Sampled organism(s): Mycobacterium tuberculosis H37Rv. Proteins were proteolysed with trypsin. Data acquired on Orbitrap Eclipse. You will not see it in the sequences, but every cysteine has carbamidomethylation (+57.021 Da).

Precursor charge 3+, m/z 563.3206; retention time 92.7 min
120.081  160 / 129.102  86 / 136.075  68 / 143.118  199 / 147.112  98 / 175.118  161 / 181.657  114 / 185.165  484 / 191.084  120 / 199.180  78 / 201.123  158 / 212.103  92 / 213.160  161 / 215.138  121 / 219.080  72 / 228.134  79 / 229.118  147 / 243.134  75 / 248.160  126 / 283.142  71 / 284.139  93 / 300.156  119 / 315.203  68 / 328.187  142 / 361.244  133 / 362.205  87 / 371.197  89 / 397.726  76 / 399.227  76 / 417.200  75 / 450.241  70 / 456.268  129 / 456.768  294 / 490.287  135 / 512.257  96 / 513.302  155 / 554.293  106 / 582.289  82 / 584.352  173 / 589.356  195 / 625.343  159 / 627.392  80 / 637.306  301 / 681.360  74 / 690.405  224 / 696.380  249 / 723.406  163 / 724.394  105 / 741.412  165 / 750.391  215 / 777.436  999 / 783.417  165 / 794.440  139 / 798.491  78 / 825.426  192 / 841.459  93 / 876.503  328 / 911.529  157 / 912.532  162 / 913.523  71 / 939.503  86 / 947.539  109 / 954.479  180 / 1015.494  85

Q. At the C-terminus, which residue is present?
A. K, lysine.

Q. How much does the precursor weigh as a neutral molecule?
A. Using (m/z − 1.00728) × 3, the mass is 1686.940 Da.

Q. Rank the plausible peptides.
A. VLDLAAGTAVSTVELTK, secure, 99%

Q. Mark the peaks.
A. 147.112 -> y1 | 248.160 -> y2 | 361.244 -> y3 | 490.287 -> y4 | 589.356 -> y5 | 690.405 -> y6 | 777.436 -> y7 | 876.503 -> y8 | 947.539 -> y9 | 213.160 -> b2 | 328.187 -> b3 | 741.412 -> b8 | 129.102 -> y1-18 | 723.406 -> b8-18 | 794.440 -> b9-18 | 185.165 -> a2 | 300.156 -> int DLA | 417.200 -> int STVE

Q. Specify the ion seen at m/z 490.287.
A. m/z 490.287, ion y4, the last 4 residues (ELTK), charge 1+.

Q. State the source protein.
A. Demethylmenaquinone methyltransferase (menG, P9WFR3), residues 55 to 71.